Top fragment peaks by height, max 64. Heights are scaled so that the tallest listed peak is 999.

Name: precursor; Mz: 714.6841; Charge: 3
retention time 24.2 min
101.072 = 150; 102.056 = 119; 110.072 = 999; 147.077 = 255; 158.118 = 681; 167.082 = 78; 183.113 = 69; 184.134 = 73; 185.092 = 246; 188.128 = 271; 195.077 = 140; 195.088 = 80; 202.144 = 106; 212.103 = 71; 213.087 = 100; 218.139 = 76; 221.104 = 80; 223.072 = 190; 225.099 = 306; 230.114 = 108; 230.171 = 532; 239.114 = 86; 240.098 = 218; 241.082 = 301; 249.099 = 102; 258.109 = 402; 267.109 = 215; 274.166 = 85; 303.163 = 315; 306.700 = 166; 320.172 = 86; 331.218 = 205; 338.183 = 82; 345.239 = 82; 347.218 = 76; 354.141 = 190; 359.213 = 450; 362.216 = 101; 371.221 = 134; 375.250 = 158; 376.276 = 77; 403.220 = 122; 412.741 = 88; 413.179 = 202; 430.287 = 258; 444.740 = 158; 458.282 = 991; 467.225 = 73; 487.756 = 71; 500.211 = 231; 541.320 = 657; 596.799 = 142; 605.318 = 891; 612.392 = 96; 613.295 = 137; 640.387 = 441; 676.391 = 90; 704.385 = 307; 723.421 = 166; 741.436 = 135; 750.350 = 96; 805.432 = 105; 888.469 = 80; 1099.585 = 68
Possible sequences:
* (+229.16)-EVM(+15.99)VTTQEQTHISHEQ (firm)
PTMs: a TMT 6/10/11-plex tag on the N-terminus and oxidation on M3; Molecular formula: C86[13C]4H145N24[15N]O33S; Calculated monoisotopic mass: 2141.0262 Da; Mass error: +2.0 ppm; Share of listed intensity explained: 66%; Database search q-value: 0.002; Source protein: Titin (Ttn, A2ASS6); Residues: 496-511; Organism: Mus musculus; Observed mass: 2141.030 Da; Order not fixed by the main ion series: T6-T10, H14-E15
Assignments:
imm Q: 101.072
imm E: 102.056
imm H: 110.072
y1+: 147.077
internal TQ-H2O: 212.103
internal TH-H2O: 221.104
internal SH: 225.099
internal TQ: 230.114
tag ion: 230.171
internal TH: 239.114
internal HE-H2O: 249.099
y2-H2O+: 258.109
internal HE: 267.109
internal HIS-H2O: 320.172
a1+: 331.218
internal HIS: 338.183
internal SHE: 354.141
b1+: 359.213
y3+: 413.179
a2+: 430.287
b2+: 458.282
internal ISHE: 467.225
y4+: 500.211
b3-CH4SO+: 541.320
b3+: 605.318
y5+: 613.295
b4-CH4SO+: 640.387
a4+: 676.391
b4+: 704.385
b5-CH4SO+: 741.436
y6+: 750.350
b5+: 805.432
b6-H2O+: 888.469
b8-CH4SO+: 1099.585

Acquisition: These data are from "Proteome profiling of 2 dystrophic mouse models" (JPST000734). This one is from Mus musculus. Sample details: strain: C57BL/6 background; material: tibialis anterior muscle; health: mixed: healthy and Duchenne muscular dystrophy models; time: 16 weeks of age; multiplexed genotypes: wild type, mdx, mdx52 (3 mice each); fraction: IEF fraction 57. The peptides come from proteins digested with trypsin. Tandem mass spectra were obtained on Q Exactive by means of HCD fragmentation.